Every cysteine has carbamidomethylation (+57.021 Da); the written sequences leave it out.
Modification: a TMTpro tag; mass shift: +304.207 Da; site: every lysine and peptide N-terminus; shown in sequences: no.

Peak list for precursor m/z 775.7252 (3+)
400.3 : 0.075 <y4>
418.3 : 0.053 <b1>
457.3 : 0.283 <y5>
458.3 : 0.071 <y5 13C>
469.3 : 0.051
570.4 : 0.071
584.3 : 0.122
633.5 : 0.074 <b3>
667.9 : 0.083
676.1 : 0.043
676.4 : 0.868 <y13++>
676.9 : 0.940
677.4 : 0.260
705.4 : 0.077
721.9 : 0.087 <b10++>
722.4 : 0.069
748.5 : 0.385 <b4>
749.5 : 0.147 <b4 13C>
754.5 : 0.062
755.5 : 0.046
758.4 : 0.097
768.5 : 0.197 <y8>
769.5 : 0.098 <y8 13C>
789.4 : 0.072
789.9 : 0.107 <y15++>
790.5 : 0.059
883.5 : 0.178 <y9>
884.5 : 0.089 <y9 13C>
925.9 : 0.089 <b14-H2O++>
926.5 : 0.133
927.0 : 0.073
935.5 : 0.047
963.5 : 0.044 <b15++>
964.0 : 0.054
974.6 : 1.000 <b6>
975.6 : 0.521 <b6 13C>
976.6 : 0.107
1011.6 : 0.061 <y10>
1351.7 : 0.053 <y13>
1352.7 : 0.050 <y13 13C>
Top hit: LSQDPEPDQQDPTLGGPAR, 0.99
Monoisotopic mass: 2324.1569 Da
Matched intensity: 65%
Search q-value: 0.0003
Protein: Signaling threshold-regulating transmembrane adapter 1 (SIT1, Q9Y3P8)
Organism: Homo sapiens
Observed mass: 2324.154 Da
Order not fixed by the main ion series: S2-Q3, P5-E6, P7-Q9, P12-L14, G16-R19

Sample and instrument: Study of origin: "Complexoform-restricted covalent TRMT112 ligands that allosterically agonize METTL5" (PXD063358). Sample source (organism): Homo sapiens. Conditions of this sample: strain: Ramos; material: cells; extract: streptavidin enrichment of probe-labelled proteins (protein-directed ABPP); method: TMT multiplex, MS3, Orbitrap; multiplexed conditions: DMSO or competitors FWG-1A, FWG-1B, FWG-2A, FWG-2B (50 µM, 3 h) followed by alkyne probes FWG-3A, FWG-3B, FWG-4A, FWG-4B (10 µM, 1 h); fraction: 03. Digestion: trypsin. For these spectra the fragmentation method was CID. Expect fragment mass errors of up to 0.5 m/z.